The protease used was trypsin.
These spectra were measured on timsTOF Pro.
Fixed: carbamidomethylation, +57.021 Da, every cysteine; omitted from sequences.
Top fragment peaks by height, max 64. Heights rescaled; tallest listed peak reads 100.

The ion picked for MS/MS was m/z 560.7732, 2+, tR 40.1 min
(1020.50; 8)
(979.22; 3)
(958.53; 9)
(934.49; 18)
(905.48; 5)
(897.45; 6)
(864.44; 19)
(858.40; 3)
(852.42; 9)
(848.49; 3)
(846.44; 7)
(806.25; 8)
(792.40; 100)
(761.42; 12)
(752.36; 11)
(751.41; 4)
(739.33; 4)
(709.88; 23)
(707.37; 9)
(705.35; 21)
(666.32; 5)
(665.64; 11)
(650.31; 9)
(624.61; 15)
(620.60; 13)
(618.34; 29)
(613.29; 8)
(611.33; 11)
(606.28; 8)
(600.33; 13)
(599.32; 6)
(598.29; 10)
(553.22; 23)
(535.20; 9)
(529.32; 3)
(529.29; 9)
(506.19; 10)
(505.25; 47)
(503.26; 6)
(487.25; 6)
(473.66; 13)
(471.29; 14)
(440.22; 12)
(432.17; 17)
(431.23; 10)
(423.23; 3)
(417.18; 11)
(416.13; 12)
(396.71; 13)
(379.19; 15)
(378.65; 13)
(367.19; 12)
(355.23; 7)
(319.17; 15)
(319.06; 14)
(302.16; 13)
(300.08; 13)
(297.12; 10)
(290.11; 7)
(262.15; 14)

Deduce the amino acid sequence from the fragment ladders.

Given a precursor m/z of 560.7732 and a charge of 2+, the neutral mass equals 1119.532 Da.

y fragments, read from the C-terminus, starting with one water and one proton (19.018):
y2 262.15: +243.13 = a gap (could be D + K, or R + S, in either order)
y3 319.17: +57.02 = G
y4 505.25: +186.08 = W
y5 618.34: +113.09 = L/I
y6 705.35: +87.01 = S
y7 792.40: +87.05 = S
y9 934.49: +142.09 = a gap consistent with A + A
From the end of the y ladder to the whole peptide (MH+): 186.05 = a gap (could be A + D, or E + G, in either order)

From these steps alone: {186.05}{142.09}SSLWG{243.13}. Mass does not tell L from I, so L stands for either.

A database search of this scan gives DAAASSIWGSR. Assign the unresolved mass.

The gap of 186.05 is DA, calculated 186.064.
The gap of 142.09 is AA, calculated 142.074.
The gap of 243.13 is SR, calculated 243.133.
The peptide's calculated mass is 1119.531 Da.

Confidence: very high, 99%
Marked peaks:
262.15 → y2+
319.17 → y3+
505.25 → y4+
618.34 → y5+
705.35 → y6+
792.40 → y7+
396.71 → y7++
934.49 → y9+
503.26 → y10++
487.25 → y4-H2O+
600.33 → y5-H2O+
598.29 → b7-H2O+